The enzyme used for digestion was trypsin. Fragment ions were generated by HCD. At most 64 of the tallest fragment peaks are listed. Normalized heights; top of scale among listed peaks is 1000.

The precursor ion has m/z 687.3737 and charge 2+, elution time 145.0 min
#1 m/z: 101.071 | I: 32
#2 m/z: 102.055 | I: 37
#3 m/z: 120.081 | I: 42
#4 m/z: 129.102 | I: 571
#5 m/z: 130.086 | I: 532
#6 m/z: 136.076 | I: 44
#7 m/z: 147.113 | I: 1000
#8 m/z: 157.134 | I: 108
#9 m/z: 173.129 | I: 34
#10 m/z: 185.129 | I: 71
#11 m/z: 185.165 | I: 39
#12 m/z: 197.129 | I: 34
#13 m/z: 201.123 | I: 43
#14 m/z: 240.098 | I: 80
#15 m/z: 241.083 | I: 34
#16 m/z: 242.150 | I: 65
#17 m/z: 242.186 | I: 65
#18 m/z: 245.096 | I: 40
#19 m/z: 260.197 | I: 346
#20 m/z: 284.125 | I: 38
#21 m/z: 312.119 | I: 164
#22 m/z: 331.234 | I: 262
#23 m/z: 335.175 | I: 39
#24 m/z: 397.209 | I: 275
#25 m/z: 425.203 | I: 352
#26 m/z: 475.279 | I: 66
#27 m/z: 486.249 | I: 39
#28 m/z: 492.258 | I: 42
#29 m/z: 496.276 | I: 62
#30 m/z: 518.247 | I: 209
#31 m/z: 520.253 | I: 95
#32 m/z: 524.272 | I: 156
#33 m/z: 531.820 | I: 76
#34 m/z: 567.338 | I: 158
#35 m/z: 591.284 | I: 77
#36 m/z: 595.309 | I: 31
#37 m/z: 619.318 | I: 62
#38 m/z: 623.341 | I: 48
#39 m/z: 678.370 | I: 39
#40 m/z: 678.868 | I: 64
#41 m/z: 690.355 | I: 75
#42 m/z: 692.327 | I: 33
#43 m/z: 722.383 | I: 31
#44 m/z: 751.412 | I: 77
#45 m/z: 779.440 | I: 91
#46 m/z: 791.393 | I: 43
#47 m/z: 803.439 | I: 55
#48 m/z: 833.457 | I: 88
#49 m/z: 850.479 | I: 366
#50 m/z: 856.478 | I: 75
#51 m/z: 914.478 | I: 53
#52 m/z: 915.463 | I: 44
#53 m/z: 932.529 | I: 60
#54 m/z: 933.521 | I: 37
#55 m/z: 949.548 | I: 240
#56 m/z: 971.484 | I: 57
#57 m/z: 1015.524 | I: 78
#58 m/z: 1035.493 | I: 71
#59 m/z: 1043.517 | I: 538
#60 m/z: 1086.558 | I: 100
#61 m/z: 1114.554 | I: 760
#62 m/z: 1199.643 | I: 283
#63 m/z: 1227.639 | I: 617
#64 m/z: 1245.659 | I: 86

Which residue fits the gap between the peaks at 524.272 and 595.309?
The gap comes to 71.037. The residue that fits is alanine (A), residue mass 71.037.

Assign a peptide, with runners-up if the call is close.
[-17.0265]-QEALVARYEALK - firm

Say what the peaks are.
101.071 is immonium Q, 102.055 is immonium E, 129.102 is y1-H2O, 130.086 is y1-NH3, 136.076 is immonium Y, 147.113 is y1, 157.134 is internal-AL-CO, 185.129 is internal-AL, 241.083 is b2, 242.186 is y2-H2O, 260.197 is y2, 284.125 is a3, 312.119 is b3, 331.234 is y3, 397.209 is a4, 425.203 is b4, 475.279 is y8++, 496.276 is a5, 520.253 is internal-ARYE, 524.272 is b5, 531.820 is y9++, 567.338 is y10++, 595.309 is b6, 623.341 is y5, 678.370 is parent-H2O++, 678.868 is parent-NH3++, 751.412 is b7, 779.440 is y6, 833.457 is y7-NH3, 850.479 is y7, 914.478 is b8, 932.529 is y8-NH3, 949.548 is y8, 1015.524 is a9, 1043.517 is b9, 1086.558 is a10, 1114.554 is b10, 1199.643 is a11, 1227.639 is b11

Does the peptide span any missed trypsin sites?
missed=1; after R7.